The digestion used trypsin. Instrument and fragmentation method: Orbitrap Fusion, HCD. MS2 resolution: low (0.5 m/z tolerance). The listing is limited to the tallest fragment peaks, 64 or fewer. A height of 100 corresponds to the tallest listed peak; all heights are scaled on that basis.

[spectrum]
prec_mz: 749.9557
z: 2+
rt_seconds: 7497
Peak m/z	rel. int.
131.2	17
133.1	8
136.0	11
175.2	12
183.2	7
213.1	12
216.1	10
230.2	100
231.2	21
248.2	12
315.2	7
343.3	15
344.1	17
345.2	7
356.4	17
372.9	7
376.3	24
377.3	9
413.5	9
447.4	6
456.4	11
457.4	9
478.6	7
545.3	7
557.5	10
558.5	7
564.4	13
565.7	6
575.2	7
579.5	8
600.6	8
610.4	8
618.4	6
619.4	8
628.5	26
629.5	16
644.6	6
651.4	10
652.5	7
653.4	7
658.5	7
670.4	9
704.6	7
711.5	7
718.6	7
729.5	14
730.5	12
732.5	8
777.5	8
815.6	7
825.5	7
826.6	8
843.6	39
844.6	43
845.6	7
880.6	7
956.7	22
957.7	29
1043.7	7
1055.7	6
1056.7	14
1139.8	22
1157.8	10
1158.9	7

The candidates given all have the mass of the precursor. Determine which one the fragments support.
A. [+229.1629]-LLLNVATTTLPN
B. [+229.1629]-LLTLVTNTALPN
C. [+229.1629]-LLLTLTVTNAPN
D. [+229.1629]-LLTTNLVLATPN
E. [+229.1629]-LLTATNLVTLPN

The answer is E, [+229.1629]-LLTATNLVTLPN.

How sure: 0.99
Peak labels: 133.1 (y1), 213.1 (y2-NH3), 230.2 (y2), 315.2 (a1), 343.3 (y3 or b1), 456.4 (b2), 557.5 (b3), 600.6 (a4), 610.4 (b4-H2O), 628.5 (b4), 711.5 (b5-H2O), 729.5 (b5), 815.6 (a6), 825.5 (b6-H2O), 826.6 (b6-NH3), 843.6 (b6), 956.7 (b7), 1043.7 (y10), 1055.7 (b8), 1139.8 (b9-NH3)